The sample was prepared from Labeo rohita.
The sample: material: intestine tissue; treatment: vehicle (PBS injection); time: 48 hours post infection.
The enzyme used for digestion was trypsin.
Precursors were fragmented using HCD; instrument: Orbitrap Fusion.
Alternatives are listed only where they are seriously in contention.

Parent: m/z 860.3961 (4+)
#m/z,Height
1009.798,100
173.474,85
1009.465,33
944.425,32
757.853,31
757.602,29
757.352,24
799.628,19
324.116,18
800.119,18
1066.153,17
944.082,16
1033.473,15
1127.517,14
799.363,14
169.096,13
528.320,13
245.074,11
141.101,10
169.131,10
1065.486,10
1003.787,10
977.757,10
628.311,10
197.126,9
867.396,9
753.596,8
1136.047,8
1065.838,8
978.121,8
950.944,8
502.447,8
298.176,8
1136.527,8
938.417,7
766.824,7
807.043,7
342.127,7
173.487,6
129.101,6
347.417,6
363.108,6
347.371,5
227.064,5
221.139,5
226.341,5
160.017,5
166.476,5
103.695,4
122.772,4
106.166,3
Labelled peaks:
- y4, 528.32
- y9, 1127.52
- y10^2, 628.31
- y22^3, 867.40
- y24^3, 944.08
- y26^3, 1009.47
- y28^3, 1065.49
- b2, 245.07
- b3, 342.13
- b2-H2O, 227.06
- b3-H2O, 324.12
- y26^3 13C, 1009.80
Proposed peptides:
1) EDPAPVTEAEEPKESSEKDDKPEEEDKPQR 90%
Formula: C142H224N38O61
Precursor mass error: -1.2 ppm
Matched intensity: 33%
Observed mass: 3437.555 Da
Order not fixed by the main ion series: E1-D2, P5-V6, T7-E8, A9-D20, P22-D26, K27-R30